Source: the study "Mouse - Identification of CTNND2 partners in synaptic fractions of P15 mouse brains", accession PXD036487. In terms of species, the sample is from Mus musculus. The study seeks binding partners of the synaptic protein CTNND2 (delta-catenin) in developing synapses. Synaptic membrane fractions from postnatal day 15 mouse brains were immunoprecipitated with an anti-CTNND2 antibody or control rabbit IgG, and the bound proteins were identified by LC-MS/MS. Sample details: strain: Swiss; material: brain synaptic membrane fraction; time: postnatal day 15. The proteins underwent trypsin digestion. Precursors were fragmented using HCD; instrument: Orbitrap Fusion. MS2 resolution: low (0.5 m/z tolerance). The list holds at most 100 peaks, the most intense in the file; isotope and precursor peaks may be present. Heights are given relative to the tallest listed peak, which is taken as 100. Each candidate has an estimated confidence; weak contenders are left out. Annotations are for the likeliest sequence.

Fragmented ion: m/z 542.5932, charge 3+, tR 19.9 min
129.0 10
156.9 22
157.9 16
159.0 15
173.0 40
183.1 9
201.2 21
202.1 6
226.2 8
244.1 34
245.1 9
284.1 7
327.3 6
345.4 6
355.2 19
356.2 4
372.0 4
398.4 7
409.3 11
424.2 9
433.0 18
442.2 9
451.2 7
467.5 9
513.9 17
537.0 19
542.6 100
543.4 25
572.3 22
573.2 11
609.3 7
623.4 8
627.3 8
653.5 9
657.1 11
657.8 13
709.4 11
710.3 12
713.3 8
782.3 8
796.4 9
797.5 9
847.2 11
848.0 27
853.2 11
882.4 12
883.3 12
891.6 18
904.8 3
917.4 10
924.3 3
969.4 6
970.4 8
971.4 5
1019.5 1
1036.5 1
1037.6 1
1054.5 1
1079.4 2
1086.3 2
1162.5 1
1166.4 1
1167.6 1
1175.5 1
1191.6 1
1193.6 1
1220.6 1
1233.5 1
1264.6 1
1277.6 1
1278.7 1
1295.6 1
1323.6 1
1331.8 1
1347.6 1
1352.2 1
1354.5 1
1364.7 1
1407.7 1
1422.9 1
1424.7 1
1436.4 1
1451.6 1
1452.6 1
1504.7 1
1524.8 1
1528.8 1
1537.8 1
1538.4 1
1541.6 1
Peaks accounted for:
173.0,a2
572.3,y4
201.2,b2
537.0,p-H2O^3+
355.2,y5^2+
709.4,y5
409.3,y3
917.4,b8
183.1,b2-H2O
796.4,y6
713.3,y11^2+
609.3,b10^2+
924.3,y7
1054.5,b9
1451.6,b12
1037.6,b9-NH3
1407.7,y11-H2O
1036.5,b9-H2O
1452.6,b12 isotope
Likeliest peptide: SLDRETQSHYSFR
Chance of being right: 0.99
PTMs: none
Chemical formula: C69H104N22O24
Neutral mass: 1624.758 Da